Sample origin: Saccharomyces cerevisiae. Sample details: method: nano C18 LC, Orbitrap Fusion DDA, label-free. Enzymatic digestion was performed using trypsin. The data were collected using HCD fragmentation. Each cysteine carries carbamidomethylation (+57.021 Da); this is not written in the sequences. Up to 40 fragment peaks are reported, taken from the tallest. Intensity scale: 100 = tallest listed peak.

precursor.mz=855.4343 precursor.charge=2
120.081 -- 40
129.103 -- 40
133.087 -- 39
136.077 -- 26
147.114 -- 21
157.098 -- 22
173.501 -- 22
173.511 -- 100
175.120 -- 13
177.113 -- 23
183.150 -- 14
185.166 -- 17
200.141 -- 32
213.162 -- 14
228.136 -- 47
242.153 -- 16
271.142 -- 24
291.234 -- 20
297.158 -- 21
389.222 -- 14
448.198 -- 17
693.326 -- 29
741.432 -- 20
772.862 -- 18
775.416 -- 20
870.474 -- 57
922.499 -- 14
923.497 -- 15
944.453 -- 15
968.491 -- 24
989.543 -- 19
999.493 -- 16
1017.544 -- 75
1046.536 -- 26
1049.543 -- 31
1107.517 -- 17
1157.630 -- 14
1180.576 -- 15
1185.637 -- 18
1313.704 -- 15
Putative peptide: RIDTLAAEFPAQTNY
Probability correct: 0.80
Measured neutral mass: 1708.854 Da
Fragment ions:
120.081 -- 40 <imm F>
129.103 -- 40 <unknown>
133.087 -- 39 <unknown>
136.077 -- 26 <imm Y>
147.114 -- 21 <unknown>
157.098 -- 22 <unknown>
173.501 -- 22 <unknown>
173.511 -- 100 <unknown>
175.120 -- 13 <unknown>
177.113 -- 23 <unknown>
183.150 -- 14 <unknown>
185.166 -- 17 <unknown>
200.141 -- 32 <unknown>
213.162 -- 14 <unknown>
228.136 -- 47 <unknown>
242.153 -- 16 <unknown>
271.142 -- 24 <unknown>
291.234 -- 20 <unknown>
297.158 -- 21 <PAQ internal>
389.222 -- 14 <unknown>
448.198 -- 17 <unknown>
693.326 -- 29 <y6>
741.432 -- 20 <b7>
772.862 -- 18 <unknown>
775.416 -- 20 <unknown>
870.474 -- 57 <b8>
922.499 -- 14 <unknown>
923.497 -- 15 <unknown>
944.453 -- 15 <unknown>
968.491 -- 24 <unknown>
989.543 -- 19 <unknown>
999.493 -- 16 <unknown>
1017.544 -- 75 <b9>
1046.536 -- 26 <unknown>
1049.543 -- 31 <unknown>
1107.517 -- 17 <unknown>
1157.630 -- 14 <unknown>
1180.576 -- 15 <unknown>
1185.637 -- 18 <b11>
1313.704 -- 15 <b12>